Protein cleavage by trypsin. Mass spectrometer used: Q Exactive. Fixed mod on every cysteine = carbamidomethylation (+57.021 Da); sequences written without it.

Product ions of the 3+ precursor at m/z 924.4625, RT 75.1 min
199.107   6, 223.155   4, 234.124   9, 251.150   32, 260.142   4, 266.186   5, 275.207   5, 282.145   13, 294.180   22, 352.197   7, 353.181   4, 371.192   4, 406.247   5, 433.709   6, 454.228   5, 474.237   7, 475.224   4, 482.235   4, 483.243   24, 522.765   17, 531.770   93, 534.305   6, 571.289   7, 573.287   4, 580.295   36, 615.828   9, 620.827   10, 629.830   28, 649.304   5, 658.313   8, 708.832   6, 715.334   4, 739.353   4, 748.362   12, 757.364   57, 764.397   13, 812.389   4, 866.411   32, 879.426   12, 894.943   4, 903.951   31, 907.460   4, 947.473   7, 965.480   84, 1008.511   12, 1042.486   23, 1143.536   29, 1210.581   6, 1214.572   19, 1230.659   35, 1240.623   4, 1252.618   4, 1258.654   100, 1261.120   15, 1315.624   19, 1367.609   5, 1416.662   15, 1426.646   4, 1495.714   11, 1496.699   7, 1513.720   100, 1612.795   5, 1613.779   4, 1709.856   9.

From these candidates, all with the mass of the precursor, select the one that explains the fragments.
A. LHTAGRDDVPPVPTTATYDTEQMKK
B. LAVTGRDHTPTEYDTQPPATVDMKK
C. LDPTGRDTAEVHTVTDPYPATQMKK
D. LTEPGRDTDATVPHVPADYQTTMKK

Answer: A

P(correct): 0.99
Fragment assignments:
internal PT 199.107
a2+ 223.155
b2+ 251.150
internal MK 260.142
y2+ 275.207
internal VPP 294.180
b3+ 352.197
internal PTTA 371.192
y3+ 406.247
b8++ 433.709
b9-H2O++ 474.237
b9++ 483.243
b10-H2O++ 522.765
b10++ 531.770
y4+ 534.305
b11-H2O++ 571.289
b11++ 580.295
b12-H2O++ 620.827
b12++ 629.830
y11-H2O++ 649.304
y11++ 658.313
y12++ 708.832
y13-H2O++ 748.362
y13++ 757.364
y6+ 764.397
b8+ 866.411
y7+ 879.426
y16-H2O++ 894.943
y16++ 903.951
b9-H2O+ 947.473
b9+ 965.480
y8+ 1042.486
y9+ 1143.536
y22++ 1210.581
y10+ 1214.572
a12+ 1230.659
b12+ 1258.654
y23++ 1261.120
y11+ 1315.624
y12+ 1416.662
y13-H2O+ 1495.714
y13-NH3+ 1496.699
y13+ 1513.720
y14+ 1612.795